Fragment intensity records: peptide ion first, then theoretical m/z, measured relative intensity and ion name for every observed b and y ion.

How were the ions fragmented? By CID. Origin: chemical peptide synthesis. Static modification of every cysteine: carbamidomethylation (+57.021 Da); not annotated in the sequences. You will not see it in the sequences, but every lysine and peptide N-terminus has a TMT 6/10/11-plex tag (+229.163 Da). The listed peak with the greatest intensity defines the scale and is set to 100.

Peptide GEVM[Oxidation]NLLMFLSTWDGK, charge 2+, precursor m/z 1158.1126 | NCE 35
416.234 ... 10 "b2", 433.297 ... 100 "y2", 515.303 ... 10 "b3", 548.324 ... 10 "y3", 734.403 ... 20 "y4", 835.451 ... 20 "y5", 889.465 ... 30 "b6", 922.483 ... 60 "y6"
1002.549 ... 30 "b7", 1035.567 ... 40 "y7", 1133.590 ... 30 "b8", 1182.636 ... 50 "y8", 1280.658 ... 20 "b9", 1313.676 ... 50 "y9", 1393.742 ... 30 "b10", 1426.760 ... 40 "y10"
1882.928 ... 40 "b14"

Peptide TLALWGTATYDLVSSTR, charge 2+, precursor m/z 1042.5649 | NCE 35
331.218 ... 13 "b1", 444.302 ... 34 "b2", 450.231 ... 8 "y4", 515.339 ... 66 "b3", 549.299 ... 3 "y5", 556.783 ... 2 "y10²⁺", 628.423 ... 84 "b4", 662.383 ... 71 "y6"
777.410 ... 15 "y7", 814.502 ... 45 "b5", 820.918 ... 2 "y15²⁺", 871.524 ... 21 "b6", 877.460 ... 11 "y16²⁺", 940.473 ... 11 "y8", 972.572 ... 18 "b7", 1112.558 ... 21 "y10"
1144.656 ... 10 "b9", 1213.606 ... 24 "y11", 1270.627 ... 100 "y12", 1307.720 ... 3 "b10", 1422.747 ... 50 "b11", 1456.707 ... 92 "y13", 1535.831 ... 6 "b12", 1569.791 ... 37 "y14"
1634.899 ... 15 "b13", 1640.828 ... 24 "y15", 1721.931 ... 3 "b14", 1753.912 ... 13 "y16", 1910.011 ... 2 "b16"

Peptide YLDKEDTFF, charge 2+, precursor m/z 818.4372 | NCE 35
393.234 ... 5 "b1", 489.805 ... 3 "b4²⁺", 506.318 ... 3 "b2", 554.326 ... 8 "b5²⁺", 611.840 ... 100 "b6²⁺", 621.345 ... 31 "b3", 622.324 ... 6 "y8²⁺", 662.363 ... 11 "b7²⁺"
735.898 ... 23 "b8²⁺", 1015.530 ... 22 "y6", 1130.557 ... 4 "y7", 1243.641 ... 5 "y8"

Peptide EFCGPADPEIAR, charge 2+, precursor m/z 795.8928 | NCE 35
359.213 ... 8 "b1", 506.281 ... 2 "b2", 585.336 ... 100 "y5", 666.312 ... 3 "b3", 723.333 ... 2 "b4", 891.423 ... 2 "b6", 925.474 ... 2 "y9", 1006.450 ... 87 "b7"
1085.504 ... 1 "y10", 1232.573 ... 3 "y11"

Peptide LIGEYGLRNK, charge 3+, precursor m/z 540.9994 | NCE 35
343.254 ... 8 "b1", 376.276 ... 7 "y1", 408.766 ... 2 "y5²⁺", 456.338 ... 6 "b2", 490.319 ... 100 "y2", 513.360 ... 6 "b3", 566.340 ... 8 "b8²⁺", 583.330 ... 10 "y8²⁺"
623.361 ... 6 "b9²⁺", 639.872 ... 23 "y9²⁺", 642.402 ... 53 "b4", 805.466 ... 4 "b5", 862.487 ... 9 "b6", 975.571 ... 2 "b7"

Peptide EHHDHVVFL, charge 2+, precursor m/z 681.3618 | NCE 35
279.170 ... 2 "y2", 359.213 ... 2 "b1", 374.682 ... 1 "b4²⁺", 443.212 ... 37 "b5²⁺", 492.746 ... 63 "b6²⁺", 496.272 ... 4 "b2", 542.280 ... 100 "b7²⁺", 614.366 ... 5 "y5"
615.815 ... 39 "b8²⁺", 633.331 ... 5 "b3", 729.393 ... 1 "y6", 748.358 ... 17 "b4", 866.452 ... 2 "y7", 885.417 ... 4 "b5", 984.485 ... 3 "b6", 1003.511 ... 1 "y8"
1083.553 ... 1 "b7"

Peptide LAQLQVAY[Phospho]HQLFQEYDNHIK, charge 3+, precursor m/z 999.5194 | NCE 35
313.713 ... 1 "y3²⁺", 343.254 ... 15 "b1", 370.734 ... 3 "y4²⁺", 376.276 ... 39 "y1", 414.291 ... 10 "b2", 428.248 ... 5 "y5²⁺", 489.360 ... 30 "y2", 509.780 ... 7 "y6²⁺"
542.350 ... 20 "b3", 574.301 ... 2 "y7²⁺", 626.419 ... 17 "y3", 655.434 ... 24 "b4", 667.347 ... 12 "b9²⁺", 711.864 ... 8 "y9²⁺", 731.376 ... 58 "b10²⁺", 740.462 ... 71 "y4"
768.406 ... 6 "y10²⁺", 783.493 ... 36 "b5", 787.918 ... 63 "b11²⁺", 832.436 ... 14 "y11²⁺", 855.489 ... 27 "y5", 861.453 ... 42 "b12²⁺", 882.561 ... 27 "b6", 900.965 ... 29 "y12²⁺"
925.482 ... 63 "b13²⁺", 953.598 ... 28 "b7", 990.003 ... 40 "b14²⁺", 1018.552 ... 31 "y6", 1022.480 ... 10 "y13²⁺", 1057.999 ... 11 "y14²⁺", 1071.535 ... 15 "b15²⁺", 1107.533 ... 15 "y15²⁺"
1129.048 ... 100 "b16²⁺", 1147.594 ... 29 "y7", 1171.562 ... 4 "y16²⁺", 1186.070 ... 24 "b17²⁺", 1196.628 ... 32 "b8", 1228.104 ... 7 "y17²⁺", 1254.599 ... 38 "b18²⁺", 1275.653 ... 19 "y8"
1292.133 ... 6 "y18²⁺", 1311.141 ... 41 "b19²⁺", 1327.652 ... 9 "y19²⁺", 1333.687 ... 21 "b9", 1422.721 ... 34 "y9", 1461.745 ... 8 "b10", 1535.806 ... 16 "y10", 1574.829 ... 8 "b11"
1663.864 ... 4 "y11", 1721.898 ... 5 "b12", 1800.923 ... 5 "y12", 1849.956 ... 1 "b13"

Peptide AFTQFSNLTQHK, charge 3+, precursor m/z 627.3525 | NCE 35
257.171 ... 17 "y2²⁺", 301.207 ... 3 "b1", 321.200 ... 2 "y3²⁺", 371.724 ... 14 "y4²⁺", 376.276 ... 74 "y1", 428.266 ... 9 "y5²⁺", 448.276 ... 9 "b2", 485.288 ... 7 "y6²⁺"
513.335 ... 100 "y2", 528.804 ... 9 "y7²⁺", 549.323 ... 10 "b3", 602.338 ... 8 "y8²⁺", 641.393 ... 24 "y3", 666.367 ... 2 "y9²⁺", 677.382 ... 51 "b4", 716.891 ... 4 "y10²⁺"
742.441 ... 49 "y4", 752.891 ... 24 "b11²⁺", 790.425 ... 8 "y11²⁺", 824.450 ... 26 "b5", 855.525 ... 7 "y5", 911.482 ... 15 "b6", 969.568 ... 3 "y6", 1025.525 ... 29 "b7"
1056.600 ... 3 "y7", 1138.609 ... 12 "b8", 1239.657 ... 6 "b9", 1367.716 ... 7 "b10"

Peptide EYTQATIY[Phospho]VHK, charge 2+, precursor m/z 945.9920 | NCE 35
359.213 ... 41 "b1", 376.276 ... 88 "y1", 513.335 ... 80 "y2", 522.276 ... 36 "b2", 535.286 ... 2 "y6²⁺", 570.804 ... 2 "y7²⁺", 612.403 ... 41 "y3", 623.324 ... 34 "b3"
685.358 ... 11 "y9²⁺", 751.382 ... 91 "b4", 758.358 ... 24 "b10²⁺", 766.889 ... 7 "y10²⁺", 822.419 ... 100 "b5", 855.433 ... 79 "y4", 923.467 ... 97 "b6", 968.517 ... 25 "y5"
1036.551 ... 44 "b7", 1069.564 ... 87 "y6", 1140.602 ... 52 "y7", 1268.660 ... 2 "y8", 1279.581 ... 23 "b8", 1369.708 ... 25 "y9", 1378.649 ... 29 "b9", 1515.708 ... 42 "b10"
1532.771 ... 23 "y10"

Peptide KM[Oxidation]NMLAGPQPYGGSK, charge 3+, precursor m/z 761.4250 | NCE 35
376.276 ... 3 "y1", 419.237 ... 7 "y6²⁺", 463.308 ... 2 "y2", 490.277 ... 2 "b4²⁺", 520.329 ... 4 "y3", 531.793 ... 7 "y8²⁺", 546.819 ... 7 "b5²⁺", 560.303 ... 8 "y9²⁺"
577.351 ... 14 "y4", 582.338 ... 13 "b6²⁺", 587.428 ... 1 "b1", 595.822 ... 2 "y10²⁺", 610.848 ... 12 "b7²⁺", 659.375 ... 1 "b8²⁺", 717.884 ... 2 "y12²⁺", 723.404 ... 50 "b9²⁺"
734.464 ... 12 "b2", 740.414 ... 100 "y5", 837.467 ... 44 "y6", 853.462 ... 6 "b11²⁺", 881.973 ... 3 "b12²⁺", 910.484 ... 1 "b13²⁺", 954.000 ... 1 "b14²⁺", 965.525 ... 1 "y7"
979.547 ... 1 "b4", 1062.578 ... 8 "y8", 1092.631 ... 2 "b5", 1119.600 ... 8 "y9", 1163.668 ... 6 "b6", 1190.637 ... 2 "y10", 1220.690 ... 5 "b7", 1445.801 ... 2 "b9"